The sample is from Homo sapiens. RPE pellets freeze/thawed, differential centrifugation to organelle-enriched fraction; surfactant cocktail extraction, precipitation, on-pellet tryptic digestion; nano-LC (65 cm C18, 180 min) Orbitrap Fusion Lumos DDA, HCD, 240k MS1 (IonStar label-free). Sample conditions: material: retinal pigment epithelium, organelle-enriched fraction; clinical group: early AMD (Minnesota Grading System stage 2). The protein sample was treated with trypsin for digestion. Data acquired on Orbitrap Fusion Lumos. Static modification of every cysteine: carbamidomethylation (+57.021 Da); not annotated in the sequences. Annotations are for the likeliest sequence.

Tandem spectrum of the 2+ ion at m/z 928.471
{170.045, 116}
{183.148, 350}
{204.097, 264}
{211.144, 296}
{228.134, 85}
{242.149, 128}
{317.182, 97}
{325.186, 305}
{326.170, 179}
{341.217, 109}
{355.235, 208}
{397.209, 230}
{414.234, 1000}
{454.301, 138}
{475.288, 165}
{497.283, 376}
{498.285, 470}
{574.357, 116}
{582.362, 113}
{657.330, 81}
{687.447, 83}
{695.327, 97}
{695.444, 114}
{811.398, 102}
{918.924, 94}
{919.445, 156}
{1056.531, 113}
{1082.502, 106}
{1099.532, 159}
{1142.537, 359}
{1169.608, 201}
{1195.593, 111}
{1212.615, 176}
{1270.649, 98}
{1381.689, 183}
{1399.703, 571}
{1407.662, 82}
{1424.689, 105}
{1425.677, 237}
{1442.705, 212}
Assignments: 204.097 y2+, 317.182 y3+, 325.186 internal-PLN, 397.209 y4-NH3+, 414.234 y4+, 657.330 b12++, 811.398 b7-NH3+, 1082.502 b10-NH3+, 1099.532 b10+, 1195.593 b11-NH3+, 1212.615 b11+, 1424.689 b13-H2O+, 1425.677 b13-NH3+, 1442.705 b13+
Interpretation: KPENTTR[Deamidated]AEALTEPLNA (prob. 70%) / KPEN[Deamidated]TTRAEALTEPLNA (prob. 15%) / something else (prob. 15%)
The doubt is over which residue is modified.
Protein: CKLF-like MARVEL transmembrane domain-containing protein 6 (CMTM6, Q9NX76); Neutral mass: 1854.927 Da